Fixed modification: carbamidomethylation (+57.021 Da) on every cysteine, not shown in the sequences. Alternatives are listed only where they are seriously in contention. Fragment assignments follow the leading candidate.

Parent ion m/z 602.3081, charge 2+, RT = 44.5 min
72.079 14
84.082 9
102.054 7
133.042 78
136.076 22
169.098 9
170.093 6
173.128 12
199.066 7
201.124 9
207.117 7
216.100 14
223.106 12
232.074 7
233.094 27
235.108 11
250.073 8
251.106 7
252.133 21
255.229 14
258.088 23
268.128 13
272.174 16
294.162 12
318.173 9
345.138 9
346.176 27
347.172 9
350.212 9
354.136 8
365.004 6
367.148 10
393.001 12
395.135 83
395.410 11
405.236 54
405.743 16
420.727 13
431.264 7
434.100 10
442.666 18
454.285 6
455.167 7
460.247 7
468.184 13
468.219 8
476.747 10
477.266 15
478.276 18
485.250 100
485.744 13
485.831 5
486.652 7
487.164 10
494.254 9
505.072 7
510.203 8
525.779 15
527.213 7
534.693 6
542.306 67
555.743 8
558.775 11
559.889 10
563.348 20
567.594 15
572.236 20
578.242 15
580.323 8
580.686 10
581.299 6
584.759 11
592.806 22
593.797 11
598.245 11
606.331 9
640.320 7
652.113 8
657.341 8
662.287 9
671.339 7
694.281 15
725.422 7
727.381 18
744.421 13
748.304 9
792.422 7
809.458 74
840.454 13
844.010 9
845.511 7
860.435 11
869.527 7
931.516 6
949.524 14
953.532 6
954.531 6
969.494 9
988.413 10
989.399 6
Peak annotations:
y9^2	485.250
b3	395.135
C(cam) immonium	133.042
y8	809.458
y5	542.306
y8^2	405.236
Y immonium	136.076
y2	272.174
V immonium	72.079
b2	235.108
a3	367.148
y9	969.494
a2	207.117
Rank 1: YACPGLGNVPR
Assignment confidence: 0.80
Observed mass: 1202.602 Da

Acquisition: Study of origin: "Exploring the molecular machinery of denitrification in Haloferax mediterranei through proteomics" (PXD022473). Sample organism: Haloferax mediterranei ATCC 33500. For digestion, trypsin was used. The peptide ions were fragmented by CID.